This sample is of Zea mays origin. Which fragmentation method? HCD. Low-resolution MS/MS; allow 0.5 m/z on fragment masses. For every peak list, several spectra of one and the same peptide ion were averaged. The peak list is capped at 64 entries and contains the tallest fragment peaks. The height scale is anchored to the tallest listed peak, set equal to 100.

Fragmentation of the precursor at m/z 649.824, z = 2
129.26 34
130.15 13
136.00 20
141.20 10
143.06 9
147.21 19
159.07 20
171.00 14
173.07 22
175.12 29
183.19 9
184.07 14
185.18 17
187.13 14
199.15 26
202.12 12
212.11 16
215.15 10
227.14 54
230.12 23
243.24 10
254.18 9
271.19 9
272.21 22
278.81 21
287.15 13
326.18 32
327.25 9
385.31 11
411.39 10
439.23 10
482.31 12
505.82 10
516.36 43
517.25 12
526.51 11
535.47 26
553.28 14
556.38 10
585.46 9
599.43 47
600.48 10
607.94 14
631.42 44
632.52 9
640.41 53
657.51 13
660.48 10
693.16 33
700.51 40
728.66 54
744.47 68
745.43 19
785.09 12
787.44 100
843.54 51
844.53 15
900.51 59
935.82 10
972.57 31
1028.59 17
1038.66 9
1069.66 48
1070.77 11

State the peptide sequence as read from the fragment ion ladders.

Precursor m/z 649.824, charge 2+, neutral mass 1297.633 Da.

y ions in order from the C-terminus, measured from water plus a proton (19.018):
y1 175.12: +156.10 = R
y2 272.21: +97.09 = P
y3 385.31: +113.10 = L/I
y4 516.36: +131.05 = M
y5 631.42: +115.06 = D
y6 744.47: +113.05 = L/I
y7 843.54: +99.07 = V
y8 972.57: +129.03 = E
y9 1069.66: +97.09 = P
The gap from the last y ion to the whole peptide (MH+) is 228.98, which corresponds to a gap consistent with D + N, or K/Q + T

That gives (228.98 Da)PEVLDMLPR; these steps do not settle the rest. L stands for leucine or isoleucine, which have the same mass.

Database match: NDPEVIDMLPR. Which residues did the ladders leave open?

228.98 = ND (calculated 229.070)
Calculated mass 1297.634 Da; observed 1297.633 Da.

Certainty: confident, 99%
Assignments: 744.47 y6 | 843.54 y7 | 1069.66 y9 | 631.42 y5 | 516.36 y4 | 972.57 y8 | 175.12 y1 | 535.47 y9++ | 230.12 b2 | 272.21 y2 | 745.43 y6 isotope | 212.11 b2-H2O | 844.53 y7 isotope | 517.25 y4 isotope | 202.12 a2 | 385.31 y3 | 1070.77 y9 isotope | 439.23 b4-NH3 | 632.52 y5 isotope | 254.18 y2-H2O